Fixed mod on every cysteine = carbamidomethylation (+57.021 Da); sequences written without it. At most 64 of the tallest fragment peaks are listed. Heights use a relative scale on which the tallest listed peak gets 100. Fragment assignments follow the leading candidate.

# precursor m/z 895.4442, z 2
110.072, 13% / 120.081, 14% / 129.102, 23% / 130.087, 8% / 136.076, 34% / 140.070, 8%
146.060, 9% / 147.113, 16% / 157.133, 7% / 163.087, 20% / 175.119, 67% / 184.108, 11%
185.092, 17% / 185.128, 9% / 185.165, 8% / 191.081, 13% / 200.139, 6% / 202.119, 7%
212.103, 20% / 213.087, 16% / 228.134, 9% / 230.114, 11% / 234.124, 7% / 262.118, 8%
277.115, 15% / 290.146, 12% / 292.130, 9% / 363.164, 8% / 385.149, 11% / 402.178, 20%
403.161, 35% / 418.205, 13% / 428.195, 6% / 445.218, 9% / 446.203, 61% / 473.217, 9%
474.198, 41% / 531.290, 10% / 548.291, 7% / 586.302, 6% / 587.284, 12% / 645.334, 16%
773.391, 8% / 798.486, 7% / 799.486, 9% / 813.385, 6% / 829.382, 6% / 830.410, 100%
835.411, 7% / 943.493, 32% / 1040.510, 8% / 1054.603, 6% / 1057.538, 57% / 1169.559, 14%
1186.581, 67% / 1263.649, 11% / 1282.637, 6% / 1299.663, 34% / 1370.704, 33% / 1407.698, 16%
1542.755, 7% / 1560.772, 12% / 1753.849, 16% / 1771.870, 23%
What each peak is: y7+ at 830.410 | y10+ at 1186.581 | y1+ at 175.119 | y9+ at 1057.538 | b4-NH3+ at 474.198 | b3-NH3+ at 403.161 | y11+ at 1299.663 | y12+ at 1370.704 | y8+ at 943.493 | b3-H2O+ at 402.178 | b2-H2O+ at 212.103 | b2-NH3+ at 213.087 | y5+ at 645.334 | y10-NH3+ at 1169.559 | y3+ at 418.205 | b5-NH3+ at 587.284 | y13+ at 1560.772 | y2+ at 290.146 | b2+ at 230.114 | y4+ at 531.290 | b4-H2O+ at 473.217 | int TW(kyn) at 292.130 | int AL at 185.128 | int NI at 228.134 | int W(kyn)A at 262.118 | y6+ at 773.391 | int TW(kyn)A at 363.164 | y9-NH3+ at 1040.510 | int AL-CO at 157.133 | int W(kyn)A-CO at 234.124 | a2+ at 202.119 | y13-H2O+ at 1542.755 | y11-NH3+ at 1282.637 | b7-H2O+ at 829.382 | b5-H2O+ at 586.302 | int NI-CO at 200.139 | y7-NH3+ at 813.385
Ranking:
1. QTW(kyn)ALENIGQNLQDR [strong, 90%]
Error: -0.9 ppm; Cleavages seen: 13 of 14; Precursor neutral mass: 1788.874 Da; Stretches of unproven order: Q1-T2

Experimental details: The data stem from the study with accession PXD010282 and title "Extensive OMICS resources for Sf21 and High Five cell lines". The study's record names Spodoptera frugiperda and Trichoplusia ni. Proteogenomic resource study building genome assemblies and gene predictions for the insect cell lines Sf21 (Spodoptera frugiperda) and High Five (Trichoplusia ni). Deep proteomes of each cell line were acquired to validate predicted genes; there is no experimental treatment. Experimental condition: strain: Sf21; material: cells; extract: tryptic peptides, high pH reversed-phase prefractionated; method: MaxQuant Andromeda peak list, HCD FTMS. Digestion enzyme: trypsin. Where isotope peaks gave a fragment's charge, it was converted to its singly charged m/z.